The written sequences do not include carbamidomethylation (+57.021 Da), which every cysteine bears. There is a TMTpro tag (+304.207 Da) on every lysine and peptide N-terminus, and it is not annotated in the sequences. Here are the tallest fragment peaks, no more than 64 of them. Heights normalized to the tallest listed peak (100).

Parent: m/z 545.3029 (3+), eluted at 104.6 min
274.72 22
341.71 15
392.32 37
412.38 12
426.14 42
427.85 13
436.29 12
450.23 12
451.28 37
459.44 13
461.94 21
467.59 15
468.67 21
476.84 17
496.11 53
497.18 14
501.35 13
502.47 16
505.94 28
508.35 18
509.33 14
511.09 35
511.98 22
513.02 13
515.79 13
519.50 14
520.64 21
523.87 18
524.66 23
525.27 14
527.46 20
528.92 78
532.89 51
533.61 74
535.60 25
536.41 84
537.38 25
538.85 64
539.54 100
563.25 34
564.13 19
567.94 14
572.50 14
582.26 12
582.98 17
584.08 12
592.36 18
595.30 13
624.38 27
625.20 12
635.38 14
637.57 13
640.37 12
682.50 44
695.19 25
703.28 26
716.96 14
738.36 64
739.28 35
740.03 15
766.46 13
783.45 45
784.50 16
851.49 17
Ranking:
1. GFDNLTSVHLAR: 0.99
PTMs: only the fixed ones
Molecular formula: C66[13C]7H117N19[15N]2O21
Mass error: -2.4 ppm
Intensity explained: 30%
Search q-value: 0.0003
Observed mass: 1632.887 Da
Annotation:
341.71 y6++
392.32 y7++
476.84 b6++
505.94 y9++
539.54 prec-H2O+++
563.25 y10++
595.30 y5
624.38 b3
625.20 b3 isotope
682.50 y6
738.36 b4
739.28 b4 isotope
783.45 y7
784.50 y7 isotope
851.49 b5

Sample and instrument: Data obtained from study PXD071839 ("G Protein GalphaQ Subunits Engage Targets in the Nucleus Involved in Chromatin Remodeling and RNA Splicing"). Sample origin: Homo sapiens. Proximity labeling screen to identify signaling partners of the G protein alpha subunit Galphaq in HEK293A cells using TurboID fused to wild-type or constitutively active (Q209L) Galphaq, with a plasma membrane-targeted TurboID-CaaX as a non-specific control, each in triplicate. Biotinylated proteins were captured by streptavidin and quantified by TMT10plex multiplexed LC-MS/MS. Sample details: strain: HEK293A; material: cells; extract: streptavidin pulldown of biotinylated proteins; multiplexed conditions: Galphaq(Q209L)-TurboID, Galphaq(wild type)-TurboID, TurboID-CaaX control. Digestion protease: trypsin. Spectra from Orbitrap Fusion, fragmentation method CID. Fragment tolerance: 0.5 m/z.